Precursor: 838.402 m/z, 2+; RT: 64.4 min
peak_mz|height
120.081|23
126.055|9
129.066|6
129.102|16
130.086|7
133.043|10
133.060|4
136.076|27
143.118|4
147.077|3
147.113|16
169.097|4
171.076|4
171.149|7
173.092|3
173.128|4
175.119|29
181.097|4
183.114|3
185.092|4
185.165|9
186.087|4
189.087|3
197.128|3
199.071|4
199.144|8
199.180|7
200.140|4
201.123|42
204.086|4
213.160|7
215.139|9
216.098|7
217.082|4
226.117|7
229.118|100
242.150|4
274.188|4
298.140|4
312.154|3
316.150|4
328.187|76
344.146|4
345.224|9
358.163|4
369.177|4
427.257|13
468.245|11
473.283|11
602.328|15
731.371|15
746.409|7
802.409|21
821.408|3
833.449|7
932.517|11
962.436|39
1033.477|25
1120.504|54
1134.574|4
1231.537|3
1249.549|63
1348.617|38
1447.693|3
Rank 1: DLVVESAC(+57.02)AEEQAVR, probability 0.99
Molecular formula: C68H114N20O27S
Theoretical neutral mass: 1674.7883 Da
Intensity explained: 71%
Bonds covered: 13 of 14
Organism: Giardia intestinalis
Measured neutral mass: 1674.789 Da
Peak annotations:
| m/z | ion |
|---|---|
| 175.119 | y1 |
| 274.188 | y2 |
| 345.224 | y3 |
| 473.283 | y4 |
| 602.328 | y5 |
| 731.371 | y6 |
| 802.409 | y7 |
| 962.436 | y8 |
| 1033.477 | y9 |
| 1120.504 | y10 |
| 1249.549 | y11 |
| 1348.617 | y12 |
| 1447.693 | y13 |
| 229.118 | b2 |
| 328.187 | b3 |
| 427.257 | b4 |
| 1231.537 | y11-H2O |
| 201.123 | a2 |
| 171.149 | int(VV-CO) |
| 185.165 | int(LV-CO) |
| 189.087 | int(ES-CO) |
| 199.071 | int(ES-H2O) |
| 199.144 | int(VV) |
| 213.160 | int(LV) |
| 217.082 | int(ES) |
| 298.140 | int(VES-H2O) |
| 316.150 | int(VES) |
| 133.043 | immonium C(cam) |

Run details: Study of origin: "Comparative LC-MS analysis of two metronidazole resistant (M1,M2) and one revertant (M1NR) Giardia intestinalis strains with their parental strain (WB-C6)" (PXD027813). The sample derives from Giardia lamblia ATCC 50803. Sample conditions: material: trophozoite cells; medium: TYI-S-33; strain: WB-C6; genotype: parental, metronidazole sensitive. Peptides were generated by digestion with trypsin. Peptides were fragmented with HCD and the spectra were recorded on Q Exactive Plus.